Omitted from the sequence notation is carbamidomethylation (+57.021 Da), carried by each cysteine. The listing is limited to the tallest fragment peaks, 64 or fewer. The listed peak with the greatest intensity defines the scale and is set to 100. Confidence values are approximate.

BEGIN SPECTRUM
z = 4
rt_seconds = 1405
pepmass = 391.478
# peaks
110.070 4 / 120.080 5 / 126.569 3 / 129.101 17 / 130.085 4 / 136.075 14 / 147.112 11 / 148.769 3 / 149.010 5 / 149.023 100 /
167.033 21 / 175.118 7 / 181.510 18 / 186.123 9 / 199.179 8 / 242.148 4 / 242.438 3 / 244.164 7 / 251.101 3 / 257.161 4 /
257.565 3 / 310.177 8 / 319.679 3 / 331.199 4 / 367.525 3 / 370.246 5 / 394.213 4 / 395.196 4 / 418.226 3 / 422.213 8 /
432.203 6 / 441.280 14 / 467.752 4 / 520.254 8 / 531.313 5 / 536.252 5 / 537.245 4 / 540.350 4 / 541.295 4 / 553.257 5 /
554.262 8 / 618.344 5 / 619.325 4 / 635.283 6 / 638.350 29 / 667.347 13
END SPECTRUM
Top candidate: KQLAVAEGKPPEAPK
Est. probability: 0.99
PTMs: none
Formula: C70H119N19O21
Matched intensity: 27%
Bond coverage: 8 of 14
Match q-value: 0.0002
Protein match: Methionine--tRNA ligase, cytoplasmic (MARS1, P56192)
Location: 881-895
Measured neutral mass: 1561.883 Da
Residues the ladder does not order: K1-Q2, A6-K9, P11-A13
Peak annotations:
y6: 638.350
y1-H2O: 129.101
b4: 441.280
y1: 147.112
y2: 244.164
b2-H2O^2: 120.080
b3: 370.246
y9-H2O^2: 467.752
b2: 257.161
internal-AVA: 242.148
y5: 541.295
y1-NH3: 130.085
b5: 540.350
y6^2: 319.679

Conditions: The origin of the sample is Homo sapiens. The study asks which post-translational modifications leucyl-tRNA synthetase (LARS) acquires when cells are stimulated with amino acids, linked to its lysosomal, mTORC1-activating role. FLAG-tagged LARS expressed in HEK293T cells was affinity-purified after 24 h amino acid starvation or after 1 h amino acid restimulation, and the LARS gel band was analysed for phosphorylation. Recorded for this sample: strain: HEK293T; material: cells; genotype: overexpression of FLAG-tagged LARS; extract: anti-FLAG affinity purification, in-gel digest of LARS band. Enzyme: trypsin. Spectra were acquired on Orbitrap Eclipse.